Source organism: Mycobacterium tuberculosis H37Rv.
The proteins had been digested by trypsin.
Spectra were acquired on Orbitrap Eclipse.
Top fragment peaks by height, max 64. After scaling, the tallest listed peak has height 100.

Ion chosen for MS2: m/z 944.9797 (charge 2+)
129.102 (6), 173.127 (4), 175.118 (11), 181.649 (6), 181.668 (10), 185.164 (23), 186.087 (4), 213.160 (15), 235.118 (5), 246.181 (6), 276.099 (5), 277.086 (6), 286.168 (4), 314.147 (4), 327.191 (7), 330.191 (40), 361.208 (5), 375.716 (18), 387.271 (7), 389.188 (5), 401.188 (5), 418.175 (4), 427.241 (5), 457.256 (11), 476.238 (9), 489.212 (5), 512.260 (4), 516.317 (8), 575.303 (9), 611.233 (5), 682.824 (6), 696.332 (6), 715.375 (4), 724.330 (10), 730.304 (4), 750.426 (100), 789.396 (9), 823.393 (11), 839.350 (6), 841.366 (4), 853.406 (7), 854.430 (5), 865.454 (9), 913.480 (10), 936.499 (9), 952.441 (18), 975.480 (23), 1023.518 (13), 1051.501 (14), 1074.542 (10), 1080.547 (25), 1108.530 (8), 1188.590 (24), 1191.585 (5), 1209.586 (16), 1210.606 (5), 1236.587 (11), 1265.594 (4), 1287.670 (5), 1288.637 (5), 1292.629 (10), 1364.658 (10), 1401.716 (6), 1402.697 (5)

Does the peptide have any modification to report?
Yes, the peptide has oxidation on M5.

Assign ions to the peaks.
y1-H2O: 129.102
a2: 185.164
b2: 213.160
y2: 246.181
int. AGM[+15.9949]: 276.099
y3: 361.208
int. LAGM[+15.9949]: 389.188
int. GM[+15.9949]NV: 418.175
y4: 476.238
y5: 575.303
y7: 789.396
y8: 975.480
y9: 1074.542
y10: 1188.590
y11: 1287.670
y12: 1401.716

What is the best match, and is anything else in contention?
VLAGM[+15.9949]NVNVWDVVDDVK (prob. 0.99)
Looks chimeric with: VLSDGDHVEVGQQLM[+15.9949]EGSADPHEVLR [z=3] - y1 175.118, y3 387.271, y4 516.317, b7 724.330, y6 750.426, b8 823.393, y7 865.454, b9 952.441, y9 1023.518, b10 1051.501, y10 1080.547, b11 1108.530, y11 1209.586, b12 1236.587